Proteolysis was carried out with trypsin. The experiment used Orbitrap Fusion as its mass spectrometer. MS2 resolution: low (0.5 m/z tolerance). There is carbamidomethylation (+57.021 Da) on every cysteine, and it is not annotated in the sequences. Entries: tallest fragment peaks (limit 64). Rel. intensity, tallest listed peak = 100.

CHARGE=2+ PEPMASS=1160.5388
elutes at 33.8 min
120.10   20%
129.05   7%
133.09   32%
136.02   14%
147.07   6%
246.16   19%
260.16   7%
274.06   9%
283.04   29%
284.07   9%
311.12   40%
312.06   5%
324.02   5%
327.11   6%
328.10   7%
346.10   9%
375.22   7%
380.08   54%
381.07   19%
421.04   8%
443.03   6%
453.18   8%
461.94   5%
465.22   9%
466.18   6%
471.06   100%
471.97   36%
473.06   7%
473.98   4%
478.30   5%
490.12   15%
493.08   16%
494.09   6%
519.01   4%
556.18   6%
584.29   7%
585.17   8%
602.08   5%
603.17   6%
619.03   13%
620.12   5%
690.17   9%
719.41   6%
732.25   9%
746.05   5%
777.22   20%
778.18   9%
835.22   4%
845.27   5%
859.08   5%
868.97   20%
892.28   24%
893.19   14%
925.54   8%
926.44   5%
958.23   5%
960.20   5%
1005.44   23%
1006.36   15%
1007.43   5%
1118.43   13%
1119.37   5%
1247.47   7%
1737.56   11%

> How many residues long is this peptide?
Its length is 19 residues.

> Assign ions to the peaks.
y1 147.07 | y2 260.16 | y3 375.22 | y4 490.12 | y5 603.17 | y6 690.17 | y7 777.22 | y9 1005.44 | y10 1118.43 | y11 1247.47 | y15++ 868.97 | y16++ 925.54 | b2 311.12 | b3 471.06 | b4 584.29 | y1-H2O 129.05 | y5-H2O 585.17 | b3-H2O 453.18 | a2 283.04 | a3 443.03 | a4 556.18 | y8 or b7-H2O 892.28 | immonium Y 136.02 | b3 isotope 471.97 | y9 isotope 1006.36 | y10 isotope 1119.37

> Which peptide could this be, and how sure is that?
FYCLPDNYEIIDSSLDDIK
Probability: 0.99
Other possibilities: none

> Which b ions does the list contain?
b2, b3 and b4.

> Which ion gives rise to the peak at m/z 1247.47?
The identity of the m/z 1247.47 peak is y11: the last 11 residues (EIIDSSLDDIK), charge 1+.

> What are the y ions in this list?
y1, y2, y3, y4, y5, y6, y7, y9, y10, y11, y15 and y16.